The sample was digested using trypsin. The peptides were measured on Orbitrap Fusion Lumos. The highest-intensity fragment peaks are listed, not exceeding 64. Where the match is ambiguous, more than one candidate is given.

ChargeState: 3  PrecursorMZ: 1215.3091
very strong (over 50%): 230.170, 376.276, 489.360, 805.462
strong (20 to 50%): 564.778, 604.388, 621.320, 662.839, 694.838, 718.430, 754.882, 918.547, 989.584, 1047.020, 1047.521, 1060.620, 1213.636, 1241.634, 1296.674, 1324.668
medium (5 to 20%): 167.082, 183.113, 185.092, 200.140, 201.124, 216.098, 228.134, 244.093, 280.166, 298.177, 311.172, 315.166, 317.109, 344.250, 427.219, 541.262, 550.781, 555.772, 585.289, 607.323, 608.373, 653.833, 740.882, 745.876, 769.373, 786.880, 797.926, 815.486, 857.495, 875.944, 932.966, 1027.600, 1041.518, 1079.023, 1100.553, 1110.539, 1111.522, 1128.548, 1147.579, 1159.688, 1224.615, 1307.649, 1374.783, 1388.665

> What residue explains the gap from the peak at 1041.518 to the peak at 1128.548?
gap=87.030; residue=serine (S); residue mass=87.032

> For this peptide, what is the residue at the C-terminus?
K, that is, lysine.

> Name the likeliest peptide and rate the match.
(tmt)-RSYSSSSGSLM(ox)PSLENLDLSQVAAISNDLK(tmt)
Assignment confidence: 99%

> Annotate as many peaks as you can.
167.082 is internal-PS-H2O | 183.113 is internal-SL-H2O | 185.092 is internal-PS | 200.140 is internal-NL-CO | 201.124 is internal-SL | 216.098 is internal-SQ | 228.134 is internal-NL | 230.170 is whole tag | 244.093 is internal-EN | 280.166 is internal-PSL-H2O | 298.177 is internal-PSL | 315.166 is internal-SQV | 317.109 is internal-SND | 376.276 is y1 | 427.219 is internal-PSLE | 489.360 is y2 | 541.262 is internal-PSLEN | 555.772 is b9-H2O++ | 564.778 is b9++ | 604.388 is y3 | 608.373 is a3 | 621.320 is b10++ | 694.838 is b11++ | 718.430 is y4 | 786.880 is b13++ | 805.462 is y5 | 918.547 is y6 | 989.584 is y7 | 1041.518 is b8 | 1060.620 is y8 | 1079.023 is b18++ | 1100.553 is a9 | 1110.539 is b9-H2O | 1111.522 is b9-NH3 | 1128.548 is b9 | 1159.688 is y9 | 1213.636 is a10 | 1224.615 is b10-NH3 | 1241.634 is b10 | 1324.668 is b11-CH4SO | 1374.783 is y11 | 1388.665 is b11

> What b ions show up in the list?
b8, b9, b10, b11, b13 and b18.

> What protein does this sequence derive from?
Neurofilament light polypeptide (Nefl, P08551), residues 55 to 84.

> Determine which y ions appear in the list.
y1, y2, y3, y4, y5, y6, y7, y8, y9 and y11.

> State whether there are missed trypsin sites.
Yes; the enzyme missed 1, after R1.